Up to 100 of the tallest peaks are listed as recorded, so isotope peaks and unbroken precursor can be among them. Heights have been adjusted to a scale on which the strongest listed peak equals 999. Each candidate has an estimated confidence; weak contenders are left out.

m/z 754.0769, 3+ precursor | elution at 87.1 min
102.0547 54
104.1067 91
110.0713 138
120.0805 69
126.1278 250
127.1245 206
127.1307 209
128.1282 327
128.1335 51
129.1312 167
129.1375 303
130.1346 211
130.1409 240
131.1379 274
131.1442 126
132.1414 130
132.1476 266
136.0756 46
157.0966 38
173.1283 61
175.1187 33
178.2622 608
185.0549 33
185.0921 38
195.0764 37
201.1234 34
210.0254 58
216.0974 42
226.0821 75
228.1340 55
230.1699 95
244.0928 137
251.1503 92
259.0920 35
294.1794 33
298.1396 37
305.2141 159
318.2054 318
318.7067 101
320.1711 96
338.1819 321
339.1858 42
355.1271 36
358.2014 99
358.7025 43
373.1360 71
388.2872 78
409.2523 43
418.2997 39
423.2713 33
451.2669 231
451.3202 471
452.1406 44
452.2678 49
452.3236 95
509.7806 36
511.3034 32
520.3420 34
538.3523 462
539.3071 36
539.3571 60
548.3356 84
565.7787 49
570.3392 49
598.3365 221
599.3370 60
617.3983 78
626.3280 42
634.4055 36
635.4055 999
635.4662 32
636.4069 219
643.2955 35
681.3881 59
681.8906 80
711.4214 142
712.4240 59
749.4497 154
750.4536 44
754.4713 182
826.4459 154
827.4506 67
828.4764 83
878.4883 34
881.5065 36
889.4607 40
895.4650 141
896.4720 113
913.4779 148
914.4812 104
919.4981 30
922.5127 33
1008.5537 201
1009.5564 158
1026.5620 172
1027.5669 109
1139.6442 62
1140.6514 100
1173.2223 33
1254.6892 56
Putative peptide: SIHLFIDSLLNEENPSK[+304.2071] (very strong, 99%)
Mods: a TMTpro tag on K17
Chemical formula: C95[13C]7H163N23[15N]2O32
Explained intensity: 80%
Cleavages seen: 14 of 16
Protein: Lipoprotein lipase (Lpl, P11152)
Observed mass: 2259.209 Da
Order not fixed by the main ion series: S1-I2, N11-E12
Peak assignments: 635.4055 (y3) | 451.3202 (y1) | 538.3523 (y2) | 128.1282 (reporter ion) | 338.1819 (b3) | 318.2054 (y3++) | 129.1375 (reporter ion) | 131.1379 (reporter ion) | 132.1476 (reporter ion) | 126.1278 (reporter ion) | 130.1409 (reporter ion) | 451.2669 (b4) | 598.3365 (b5) | 636.4069 (y3 isotope) | 130.1346 (reporter ion) | 127.1307 (reporter ion) | 127.1245 (reporter ion) | 1008.5537 (b9-H2O) | 1026.5620 (b9) | 129.1312 (reporter ion) | 305.2141 (tag ion) | 1009.5564 (b9-H2O isotope) | 826.4459 (b7) | 749.4497 (y4) | 913.4779 (b8) | 711.4214 (b6) | 895.4650 (b8-H2O) | 110.0713 (immonium H) | 244.0928 (int NE) | 132.1414 (reporter ion) | 131.1442 (reporter ion) | 896.4720 (b8-H2O isotope) | 1027.5669 (b9 isotope) | 914.4812 (b8 isotope) | 318.7067 (y3++ isotope) | 320.1711 (b3-H2O) | 452.3236 (y1 isotope) | 251.1503 (int IH) | 617.3983 (y3-H2O) | 226.0821 (int NE-H2O) | 373.1360 (int NEE) | 120.0805 (immonium F) | 827.4506 (b7 isotope) | 1139.6442 (b10) | 173.1283 (a2) | 539.3571 (y2 isotope) | 599.3370 (b5 isotope) | 712.4240 (b6 isotope) | 228.1340 (int LN) | 102.0547 (immonium E) | 128.1335 (reporter ion) | 452.2678 (b4 isotope) | 570.3392 (a5) | 750.4536 (y4 isotope) | 216.0974 (int NE-CO) | 339.1858 (b3 isotope) | 157.0966 (int PS-CO) | 185.0921 (int PS) | 355.1271 (int NEE-H2O) | 259.0920 (int EE) | 878.4883 (y5) | 201.1234 (b2) | 520.3420 (y2-H2O) | 423.2713 (a4) | 511.3034 (int IHLF)

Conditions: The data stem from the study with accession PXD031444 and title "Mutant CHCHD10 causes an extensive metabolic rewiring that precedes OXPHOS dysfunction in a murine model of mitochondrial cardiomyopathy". The sample was sourced from Mus musculus. Experimental condition: material: heart. The protease here was trypsin. Instrument = Orbitrap Fusion Lumos; fragmentation = HCD.